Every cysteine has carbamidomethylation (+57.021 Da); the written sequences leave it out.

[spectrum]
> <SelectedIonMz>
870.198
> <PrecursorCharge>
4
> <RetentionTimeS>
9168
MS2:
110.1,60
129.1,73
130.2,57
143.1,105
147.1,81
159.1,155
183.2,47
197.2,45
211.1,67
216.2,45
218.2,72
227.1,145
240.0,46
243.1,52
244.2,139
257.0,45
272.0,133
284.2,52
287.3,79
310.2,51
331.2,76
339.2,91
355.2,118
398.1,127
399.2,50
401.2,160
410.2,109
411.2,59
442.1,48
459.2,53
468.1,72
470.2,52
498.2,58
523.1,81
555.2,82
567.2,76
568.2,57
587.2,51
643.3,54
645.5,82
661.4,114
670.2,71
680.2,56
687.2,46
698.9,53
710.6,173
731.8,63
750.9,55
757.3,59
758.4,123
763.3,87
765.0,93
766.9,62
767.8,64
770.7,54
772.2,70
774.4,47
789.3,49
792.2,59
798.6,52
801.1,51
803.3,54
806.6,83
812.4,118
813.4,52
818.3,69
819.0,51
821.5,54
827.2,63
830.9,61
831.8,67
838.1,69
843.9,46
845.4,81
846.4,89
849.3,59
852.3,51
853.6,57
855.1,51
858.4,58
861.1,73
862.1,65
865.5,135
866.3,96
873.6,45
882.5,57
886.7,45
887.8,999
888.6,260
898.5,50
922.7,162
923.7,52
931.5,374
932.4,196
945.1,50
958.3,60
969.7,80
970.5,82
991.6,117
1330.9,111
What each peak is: 147.1 [y1], 218.2 [y2], 331.2 [y3], 459.2 [y4], 645.5 [y5], 758.4 [y6], 970.5 [y8], 922.7 [y15++], 661.4 [y16+++], 812.4 [y20+++], 1330.9 [y22++], 887.8 [y22+++], 931.5 [y23+++], 272.0 [b3], 401.2 [b4], 687.2 [b7], 818.3 [b8], 129.1 [y1-H2O], 498.2 [b5-NH3], 555.2 [b6-NH3], 670.2 [b7-NH3], 244.2 [a3], 110.1 [imm. H]
First choice: TGIENGDMPEQIVIHALQCTHYVILWQLAK (99%)
Mods: only the fixed ones | Formula: C156H245N41O45S2 | Theoretical neutral mass: 3476.7585 Da | Matched intensity: 37% | Neutral mass: 3476.763 Da

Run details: Digestion protease: trypsin. Tandem mass spectra were obtained by HCD. MS2 resolution: low (0.5 m/z tolerance).